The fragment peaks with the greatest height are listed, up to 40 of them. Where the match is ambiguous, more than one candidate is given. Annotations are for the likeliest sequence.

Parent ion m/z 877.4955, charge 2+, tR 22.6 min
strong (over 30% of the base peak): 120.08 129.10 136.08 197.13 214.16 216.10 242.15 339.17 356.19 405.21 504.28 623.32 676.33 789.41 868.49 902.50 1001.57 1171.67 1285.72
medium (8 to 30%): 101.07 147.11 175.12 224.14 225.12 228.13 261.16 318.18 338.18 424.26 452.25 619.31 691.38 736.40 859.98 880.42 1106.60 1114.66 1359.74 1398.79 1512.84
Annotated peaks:
- 147.11: y1+
- 261.16: y2+
- 318.18: y3+
- 405.21: y4+
- 504.28: y5+
- 619.31: y6+
- 676.33: y7+
- 789.41: y8+
- 902.50: y9+
- 1001.57: y10+
- 1114.66: y11+
- 1171.67: y12+
- 1285.72: y13+
- 1398.79: y14+
- 1512.84: y15+
- 242.15: b2+
- 356.19: b3+
- 129.10: y1-H2O+
- 224.14: b2-H2O+
- 225.12: b2-NH3+
- 338.18: b3-H2O+
- 339.17: b3-NH3+
- 452.25: b4-NH3+
- 623.32: b6-NH3+
- 736.40: b7-NH3+
- 101.07: a1+
- 214.16: a2+
- 868.49: precursor-H2O++
- 228.13: LN internal
What it could be:
1. QLNLNGLVIIGDVSGNK - 99%
Modifications: none; Elemental formula: C76H132N22O25; Calculated mass: 1752.9734 Da; Intensity explained: 82%; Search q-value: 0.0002; Source protein: ATP-dependent 6-phosphofructokinase (PF3D7_1128300, Q8II80); Location: 223-239; Organism: Plasmodium falciparum; Residues whose order the peaks leave open: Q1-L2

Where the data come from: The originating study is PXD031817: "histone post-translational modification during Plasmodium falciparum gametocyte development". The biological material was derived from Plasmodium falciparum 3D7. Recorded for this sample: strain: 3D7; material: gametocytes; extract: acid-extracted histones, in-gel digest. The enzyme used for digestion was trypsin. Acquisition instrument: Q Exactive Plus.